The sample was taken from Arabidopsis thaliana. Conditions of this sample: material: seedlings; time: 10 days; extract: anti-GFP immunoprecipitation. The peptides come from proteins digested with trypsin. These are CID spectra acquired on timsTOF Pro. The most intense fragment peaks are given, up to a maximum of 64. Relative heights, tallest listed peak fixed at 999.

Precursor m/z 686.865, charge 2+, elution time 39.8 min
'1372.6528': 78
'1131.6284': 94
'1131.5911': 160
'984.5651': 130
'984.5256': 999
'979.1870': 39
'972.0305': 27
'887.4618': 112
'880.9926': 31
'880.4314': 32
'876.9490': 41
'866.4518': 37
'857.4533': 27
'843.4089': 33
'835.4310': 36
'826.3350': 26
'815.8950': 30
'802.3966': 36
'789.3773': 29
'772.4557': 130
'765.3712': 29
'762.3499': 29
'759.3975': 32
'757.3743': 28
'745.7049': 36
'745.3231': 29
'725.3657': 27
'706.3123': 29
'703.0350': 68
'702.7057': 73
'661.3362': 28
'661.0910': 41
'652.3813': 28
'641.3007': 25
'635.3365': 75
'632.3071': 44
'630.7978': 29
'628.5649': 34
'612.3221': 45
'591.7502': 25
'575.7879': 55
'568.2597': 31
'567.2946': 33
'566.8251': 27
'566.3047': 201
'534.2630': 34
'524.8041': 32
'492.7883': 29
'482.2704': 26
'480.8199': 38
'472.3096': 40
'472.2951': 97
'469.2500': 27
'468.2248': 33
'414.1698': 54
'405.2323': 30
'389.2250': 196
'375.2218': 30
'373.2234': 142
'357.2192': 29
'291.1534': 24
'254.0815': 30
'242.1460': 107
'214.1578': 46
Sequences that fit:
1. (+57.02)-AIFPDSNVVPTR (doubtful, 35%)
Peaks accounted for:
  373.2234 y3
  472.2951 y4
  887.4618 y8
  984.5256 y9
  1131.5911 y10
  566.3047 y10++
  242.1460 b2
  389.2250 b3
  802.3966 b7
  214.1578 a2